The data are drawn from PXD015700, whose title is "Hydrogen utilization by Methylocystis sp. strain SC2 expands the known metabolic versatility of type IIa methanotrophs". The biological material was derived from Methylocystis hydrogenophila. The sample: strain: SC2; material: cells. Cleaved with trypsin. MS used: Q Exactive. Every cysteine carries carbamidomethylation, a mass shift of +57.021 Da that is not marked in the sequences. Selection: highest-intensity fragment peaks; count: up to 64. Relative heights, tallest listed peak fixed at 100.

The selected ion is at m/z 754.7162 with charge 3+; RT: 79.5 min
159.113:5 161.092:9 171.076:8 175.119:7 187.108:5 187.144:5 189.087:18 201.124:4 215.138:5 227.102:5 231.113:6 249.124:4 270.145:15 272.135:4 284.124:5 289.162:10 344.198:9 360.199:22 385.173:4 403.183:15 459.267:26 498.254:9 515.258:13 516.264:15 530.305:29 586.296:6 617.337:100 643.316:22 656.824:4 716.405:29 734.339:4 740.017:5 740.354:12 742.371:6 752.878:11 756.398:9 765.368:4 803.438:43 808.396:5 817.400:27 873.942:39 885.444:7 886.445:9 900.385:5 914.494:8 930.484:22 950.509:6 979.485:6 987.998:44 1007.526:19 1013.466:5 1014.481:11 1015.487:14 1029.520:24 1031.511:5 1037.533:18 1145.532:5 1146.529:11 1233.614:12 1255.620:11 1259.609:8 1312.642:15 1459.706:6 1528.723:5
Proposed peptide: STVDLLERDPEGFSVSAVAGGR (99%)
Modifications: none; Molecular formula: C96H156N28O35; Precursor error: -0.9 ppm; Intensity explained: 78%; Backbone bonds with an ion: 18 of 21; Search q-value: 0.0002; Neutral mass: 2261.127 Da
Fragment ions: 159.113: int(SV-CO) | 161.092: a_2+ | 171.076: b_2-H2O+ | 175.119: y_1+ | 187.108: int(SV) | 189.087: b_2+ | 201.124: int(TV) | 227.102: int(PE) | 270.145: b_3-H2O+ | 272.135: y_3-NH3+ | 284.124: int(PEG) | 289.162: y_3+ | 360.199: y_4+ | 385.173: b_4-H2O+ | 403.183: b_4+ | 459.267: y_5+ | 498.254: b_5-H2O+ | 516.264: b_5+ | 530.305: y_6+ | 617.337: y_7+ | 656.824: b_12++ | 716.405: y_8+ | 752.878: y_15++ | 803.438: y_9+ | 808.396: y_16-H2O++ | 817.400: y_16++ | 873.942: y_17++ | 914.494: b_8+ | 930.484: y_18++ | 950.509: y_10+ | 979.485: y_19-NH3++ | 987.998: y_19++ | 1007.526: y_11+ | 1029.520: b_9+ | 1037.533: y_20++ | 1233.614: y_13+ | 1255.620: b_11+ | 1312.642: b_12+ | 1459.706: b_13+ | 1528.723: b_14-H2O+